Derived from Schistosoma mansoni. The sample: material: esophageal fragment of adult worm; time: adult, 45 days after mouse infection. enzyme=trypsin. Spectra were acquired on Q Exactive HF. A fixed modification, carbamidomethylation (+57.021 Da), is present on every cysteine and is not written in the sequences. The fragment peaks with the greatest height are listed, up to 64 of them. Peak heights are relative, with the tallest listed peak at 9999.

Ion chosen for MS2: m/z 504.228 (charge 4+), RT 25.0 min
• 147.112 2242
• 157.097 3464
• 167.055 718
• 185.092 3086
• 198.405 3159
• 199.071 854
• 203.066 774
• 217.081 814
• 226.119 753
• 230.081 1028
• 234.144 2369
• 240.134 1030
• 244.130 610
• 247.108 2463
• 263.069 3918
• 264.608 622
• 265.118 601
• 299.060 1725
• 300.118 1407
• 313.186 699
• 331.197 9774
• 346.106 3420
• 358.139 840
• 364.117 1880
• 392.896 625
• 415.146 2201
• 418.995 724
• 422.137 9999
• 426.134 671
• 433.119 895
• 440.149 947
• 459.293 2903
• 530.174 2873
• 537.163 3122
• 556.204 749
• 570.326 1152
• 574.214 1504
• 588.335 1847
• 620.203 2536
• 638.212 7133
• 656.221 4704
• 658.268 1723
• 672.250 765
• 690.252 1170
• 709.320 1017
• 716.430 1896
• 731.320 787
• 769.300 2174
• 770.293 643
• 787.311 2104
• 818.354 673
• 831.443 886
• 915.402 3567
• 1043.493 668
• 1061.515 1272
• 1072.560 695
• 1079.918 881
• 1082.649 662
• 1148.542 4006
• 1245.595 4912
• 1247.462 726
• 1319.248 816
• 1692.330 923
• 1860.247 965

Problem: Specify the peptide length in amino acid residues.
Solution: Residues: 17.

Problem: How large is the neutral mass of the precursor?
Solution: 2012.883 Da. Working: subtract the proton mass 1.00728 from the m/z, then multiply by 4.

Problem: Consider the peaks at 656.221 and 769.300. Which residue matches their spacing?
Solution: Subtraction gives 113.079, which matches the residue mass of leucine or isoleucine (L/I) (113.084).

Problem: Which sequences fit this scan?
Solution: EYM[Oxidation]DTIPSDDDKEKPSK
P(correct): 0.99
Not ruled out: none in contention

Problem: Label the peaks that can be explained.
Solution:
ion	m/z
y(1)	147.112
y(3)-H2O++	157.097
internal-PS	185.092
internal-DT-H2O	199.071
internal-SD	203.066
internal-DT	217.081
y(2)	234.144
internal-DK	244.130
internal-M[Oxidation]D	263.069
a(2)	265.118
internal-PSD	300.118
y(3)-H2O	313.186
y(3)	331.197
internal-M[Oxidation]DT-H2O	346.106
internal-M[Oxidation]DT	364.117
internal-PSDD	415.146
b(3)-H2O	422.137
internal-YM[Oxidation]D	426.134
internal-SDDD	433.119
b(3)	440.149
y(4)	459.293
internal-PSDDD	530.174
b(4)-H2O	537.163
y(5)-H2O	570.326
y(5)	588.335
b(5)-H2O	638.212
b(5)	656.221
internal-PSDDDK	658.268
y(6)	716.430
b(6)	769.300
y(9)-H2O	1043.493
y(9)	1061.515
y(10)	1148.542
y(11)	1245.595

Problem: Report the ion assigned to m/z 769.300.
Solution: Peak at m/z 769.300, assigned b(6): the first 6 residues (EYMDTI), charge 1+.

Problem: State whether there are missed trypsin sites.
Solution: The peptide has 1, after K12.